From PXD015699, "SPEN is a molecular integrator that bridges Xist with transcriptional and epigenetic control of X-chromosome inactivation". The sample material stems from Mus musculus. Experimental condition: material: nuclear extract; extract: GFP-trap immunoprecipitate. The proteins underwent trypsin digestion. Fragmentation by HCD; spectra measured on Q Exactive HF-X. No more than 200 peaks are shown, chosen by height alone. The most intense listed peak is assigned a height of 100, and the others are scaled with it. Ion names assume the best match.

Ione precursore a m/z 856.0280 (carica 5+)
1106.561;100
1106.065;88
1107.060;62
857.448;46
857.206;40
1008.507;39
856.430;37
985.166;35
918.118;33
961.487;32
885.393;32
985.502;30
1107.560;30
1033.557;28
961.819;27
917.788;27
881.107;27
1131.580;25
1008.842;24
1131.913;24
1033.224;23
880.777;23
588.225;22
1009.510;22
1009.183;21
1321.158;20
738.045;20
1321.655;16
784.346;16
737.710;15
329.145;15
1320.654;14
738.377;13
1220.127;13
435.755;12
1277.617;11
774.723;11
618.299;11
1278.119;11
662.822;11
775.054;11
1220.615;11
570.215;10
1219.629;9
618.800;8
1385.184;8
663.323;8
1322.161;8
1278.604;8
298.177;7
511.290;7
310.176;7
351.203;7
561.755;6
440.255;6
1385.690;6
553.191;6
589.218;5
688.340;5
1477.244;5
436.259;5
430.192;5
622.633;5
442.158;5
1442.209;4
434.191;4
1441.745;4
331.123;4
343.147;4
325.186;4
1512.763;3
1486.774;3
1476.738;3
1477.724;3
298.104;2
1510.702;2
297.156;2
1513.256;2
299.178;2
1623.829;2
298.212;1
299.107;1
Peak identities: 1106.065 [y19++], 737.710 [y19+++], 1219.629 [y21++], 1320.654 [y23++], 880.777 [y23+++], 1476.738 [y26++], 1008.507 [y27+++], 588.225 [b6], 784.346 [b8], 885.393 [b9], 298.104 [b3-NH3], 442.158 [b5-NH3], 570.215 [b6-H2O], 1277.617 [b26-NH3++], 298.177 [internal PVT], 325.186 [internal VQP], 331.123 [internal QSD], 430.192 [internal QSDV], 511.290 [internal PASLAA], 299.107 [b3-NH3 13C], 299.178 [internal PVT 13C], 738.045 [y19+++ 13C], 738.377 [y19+++ 13C2], 881.107 [y23+++ 13C], 1008.842 [y27+++ 13C], 1009.183 [y27+++ 13C2], 1009.510 [y27+++ 13C3], 1106.561 [y19++ 13C], 1107.060 [y19++ 13C2], 1107.560 [y19++ 13C3], 1220.127 [y21++ 13C], 1278.119 [b26-NH3++ 13C], 1321.158 [y23++ 13C], 1321.655 [y23++ 13C2], 1322.161 [y23++ 13C3], 1477.244 [y26++ 13C]
Candidates: {"QDAGSEPVTPASLAALQSDVQPVGHDYVEEVRNDEGKVIR": "tentative, 60%"}